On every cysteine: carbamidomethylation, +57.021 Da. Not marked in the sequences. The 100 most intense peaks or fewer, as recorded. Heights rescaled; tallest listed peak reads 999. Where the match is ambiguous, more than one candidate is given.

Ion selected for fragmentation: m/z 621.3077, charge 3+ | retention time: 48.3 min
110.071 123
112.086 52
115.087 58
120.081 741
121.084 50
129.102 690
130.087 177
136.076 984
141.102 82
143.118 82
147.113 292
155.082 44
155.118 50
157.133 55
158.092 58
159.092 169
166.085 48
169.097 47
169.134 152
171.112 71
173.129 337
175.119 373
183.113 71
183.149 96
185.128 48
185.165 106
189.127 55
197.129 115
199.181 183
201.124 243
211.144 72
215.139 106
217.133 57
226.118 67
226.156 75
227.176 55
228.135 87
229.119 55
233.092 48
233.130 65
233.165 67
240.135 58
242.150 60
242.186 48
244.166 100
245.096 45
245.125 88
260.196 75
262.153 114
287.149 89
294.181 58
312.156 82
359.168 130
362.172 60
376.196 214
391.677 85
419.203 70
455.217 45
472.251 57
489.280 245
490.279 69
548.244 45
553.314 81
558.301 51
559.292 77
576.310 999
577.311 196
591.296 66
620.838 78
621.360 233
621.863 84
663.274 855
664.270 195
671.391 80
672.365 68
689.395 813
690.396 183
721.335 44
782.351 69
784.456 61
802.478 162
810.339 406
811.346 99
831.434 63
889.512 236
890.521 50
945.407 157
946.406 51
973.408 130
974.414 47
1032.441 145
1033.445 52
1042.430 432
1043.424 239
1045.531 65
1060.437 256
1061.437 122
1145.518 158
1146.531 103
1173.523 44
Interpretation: FRDEDFYSILSLNSR [99%]
Modified residues: none
Calculated mass: 1860.9006 Da
Backbone bonds with an ion: 12 of 14
Measured neutral mass: 1860.901 Da
Residues whose order the peaks leave open: F1-D3
Fragment annotation:
mz,ion
112.086,imm R-NH3
120.081,imm F
121.084,imm F iso1
136.076,imm Y
158.092,y1-NH3
173.129,int SI-CO
175.119,y1
183.113,int SI-H2O
199.181,int IL-CO
201.124,int SI
227.176,int IL
228.135,int LN
245.125,y2-NH3
262.153,y2
287.149,b2-NH3
359.168,y3-NH3
376.196,y3
419.203,b3
472.251,y4-NH3
489.280,y4
490.279,y4 iso1
548.244,b4
558.301,y5-H2O
576.310,y5
577.311,y5 iso1
663.274,b5
671.391,y6-H2O
672.365,y6-NH3
689.395,y6
690.396,y6 iso1
782.351,a6
802.478,y7
810.339,b6
811.346,b6 iso1
889.512,y8
890.521,y8 iso1
945.407,a7
946.406,a7 iso1
973.408,b7
974.414,b7 iso1
1032.441,a8
1033.445,a8 iso1
1042.430,b8-H2O
1043.424,b8-H2O iso1
1060.437,b8
1061.437,b8 iso1
1173.523,b9

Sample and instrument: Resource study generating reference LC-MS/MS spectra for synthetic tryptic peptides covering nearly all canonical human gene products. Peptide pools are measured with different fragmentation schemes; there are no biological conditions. Precursors were fragmented using HCD. Source: synthetic peptides.